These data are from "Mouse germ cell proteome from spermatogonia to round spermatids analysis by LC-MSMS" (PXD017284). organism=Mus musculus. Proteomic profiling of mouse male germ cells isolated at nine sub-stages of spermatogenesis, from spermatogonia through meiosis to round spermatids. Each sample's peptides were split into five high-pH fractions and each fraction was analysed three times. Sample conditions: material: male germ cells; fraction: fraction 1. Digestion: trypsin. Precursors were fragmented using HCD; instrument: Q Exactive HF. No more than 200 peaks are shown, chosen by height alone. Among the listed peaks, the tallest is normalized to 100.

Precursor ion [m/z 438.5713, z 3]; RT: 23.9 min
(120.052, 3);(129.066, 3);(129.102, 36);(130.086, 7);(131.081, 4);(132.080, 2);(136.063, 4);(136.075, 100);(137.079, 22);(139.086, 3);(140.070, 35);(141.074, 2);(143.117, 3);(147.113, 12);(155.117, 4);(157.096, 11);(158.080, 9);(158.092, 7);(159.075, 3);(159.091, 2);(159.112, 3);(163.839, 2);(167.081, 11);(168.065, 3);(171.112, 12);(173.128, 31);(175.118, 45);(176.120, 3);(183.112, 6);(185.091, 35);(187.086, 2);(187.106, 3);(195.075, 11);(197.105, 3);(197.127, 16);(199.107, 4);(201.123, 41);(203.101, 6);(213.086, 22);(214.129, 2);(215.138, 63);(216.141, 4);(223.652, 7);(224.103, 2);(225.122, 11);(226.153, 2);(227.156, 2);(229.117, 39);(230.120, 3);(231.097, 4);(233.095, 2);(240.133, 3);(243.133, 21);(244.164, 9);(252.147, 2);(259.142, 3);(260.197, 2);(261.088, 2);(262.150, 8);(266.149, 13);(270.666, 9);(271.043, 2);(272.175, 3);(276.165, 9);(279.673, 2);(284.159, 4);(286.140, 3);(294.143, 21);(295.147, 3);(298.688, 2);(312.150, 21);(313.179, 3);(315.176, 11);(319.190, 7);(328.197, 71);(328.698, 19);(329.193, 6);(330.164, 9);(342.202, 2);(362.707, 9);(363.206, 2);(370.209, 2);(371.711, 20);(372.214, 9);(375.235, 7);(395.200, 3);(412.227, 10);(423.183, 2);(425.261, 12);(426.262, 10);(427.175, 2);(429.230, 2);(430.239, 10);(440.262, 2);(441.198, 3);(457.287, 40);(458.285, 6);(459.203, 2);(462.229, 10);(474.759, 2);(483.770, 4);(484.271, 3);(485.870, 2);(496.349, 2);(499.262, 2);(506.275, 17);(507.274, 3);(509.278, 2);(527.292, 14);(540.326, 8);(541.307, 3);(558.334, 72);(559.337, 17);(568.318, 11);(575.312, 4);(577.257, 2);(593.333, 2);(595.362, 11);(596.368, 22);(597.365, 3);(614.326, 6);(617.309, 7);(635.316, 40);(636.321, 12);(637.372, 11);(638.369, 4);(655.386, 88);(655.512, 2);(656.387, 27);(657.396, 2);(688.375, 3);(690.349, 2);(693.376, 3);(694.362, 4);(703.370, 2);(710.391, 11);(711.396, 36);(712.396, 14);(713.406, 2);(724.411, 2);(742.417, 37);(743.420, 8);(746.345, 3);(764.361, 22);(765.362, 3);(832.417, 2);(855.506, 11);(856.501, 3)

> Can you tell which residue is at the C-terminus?
Lysine, i.e. K.

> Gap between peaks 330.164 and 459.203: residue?
Gap of 129.039 observed, consistent with residue mass 129.043 for glutamate (E).

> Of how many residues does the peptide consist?
Number of residues: 12.

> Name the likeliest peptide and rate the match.
ETVELSPTGRPK
Confidence in the match: 99%
Lower-ranked matches: -

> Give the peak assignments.
129.102 (y1-H2O), 130.086 (y1-NH3), 147.113 (y1), 203.101 (a2), 213.086 (b2-H2O), 226.153 (y2-H2O), 231.097 (b2), 244.164 (y2), 270.666 (y5-H2O++), 279.673 (y5++), 286.140 (internal SPT), 315.176 (internal TGR), 319.190 (y6-H2O++), 328.197 (y6++), 328.698 (y6++ 13C), 330.164 (b3), 342.202 (internal VEL), 362.707 (y7-H2O++), 363.206 (y7-H2O++ 13C), 371.711 (y7++), 372.214 (y7++ 13C), 412.227 (internal PTGR), 429.230 (internal VELS), 440.262 (y4-NH3), 441.198 (b4-H2O), 457.287 (y4), 459.203 (b4), 483.770 (y9-H2O++), 484.271 (y9-H2O++ 13C), 509.278 (internal PTGRP), 540.326 (y5-H2O), 541.307 (y5-NH3), 558.334 (y5), 559.337 (y5 13C), 637.372 (y6-H2O), 655.386 (y6), 656.387 (y6 13C), 657.396 (y6 13C2), 724.411 (y7-H2O), 742.417 (y7), 743.420 (y7 13C), 855.506 (y8)
Likely co-fragmented peptide: LEEMVTR [z=2] - 175.118 (y1), 243.133 (b2), 276.165 (y2), 375.235 (y3), 506.275 (y4), 635.316 (y5), 764.361 (y6)